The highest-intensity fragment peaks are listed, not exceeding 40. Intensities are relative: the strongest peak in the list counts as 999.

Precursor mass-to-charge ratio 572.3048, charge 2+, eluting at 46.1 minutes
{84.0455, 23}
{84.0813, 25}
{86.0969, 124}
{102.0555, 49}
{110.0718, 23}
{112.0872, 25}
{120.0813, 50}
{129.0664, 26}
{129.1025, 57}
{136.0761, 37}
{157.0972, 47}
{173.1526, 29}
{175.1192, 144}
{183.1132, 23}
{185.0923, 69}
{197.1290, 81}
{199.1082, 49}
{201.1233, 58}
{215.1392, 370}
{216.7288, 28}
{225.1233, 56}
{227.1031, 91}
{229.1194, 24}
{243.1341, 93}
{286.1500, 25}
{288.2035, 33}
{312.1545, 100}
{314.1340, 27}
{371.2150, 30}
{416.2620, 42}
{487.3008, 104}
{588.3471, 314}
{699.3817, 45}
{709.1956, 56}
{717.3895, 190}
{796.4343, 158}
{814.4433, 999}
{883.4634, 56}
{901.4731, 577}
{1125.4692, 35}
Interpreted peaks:
175.1192	y1 +R
288.2035	y2 +L
416.2620	y3 +Q
487.3008	y4 +A
588.3471	y5 +T
717.3895	y6 +E
814.4433	y7 +P
901.4731	y8 +S
243.1341	b2 +EI
699.3817	y6-18
796.4343	y7-18
883.4634	y8-18
225.1233	b2-18
312.1545	b3-18
102.0555	a1
215.1392	a2
157.0972	SP-28 internal
183.1132	IS-18 internal
185.0923	SP internal
199.1082	PE-28 internal
201.1233	IS internal
227.1031	PE internal
314.1340	SPE internal
84.0455	immonium E-18
86.0969	immonium L/I
112.0872	immonium R-17
Assignment: EISPETAQLR (prob. 99%)
PTMs: none
Theoretical neutral mass: 1142.5932 Da
Explained intensity: 88%
Cleavages seen: 8 of 9
Taxon: Homo sapiens
Precursor neutral mass: 1142.595 Da

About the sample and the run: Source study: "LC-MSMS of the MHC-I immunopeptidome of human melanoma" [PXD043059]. The analysed material came from Homo sapiens. Conditions of this sample: extract: MHC class I immunoprecipitated peptides. The experiment did not involve protease digestion of the sample. Mass spectrometer used: orbitrap.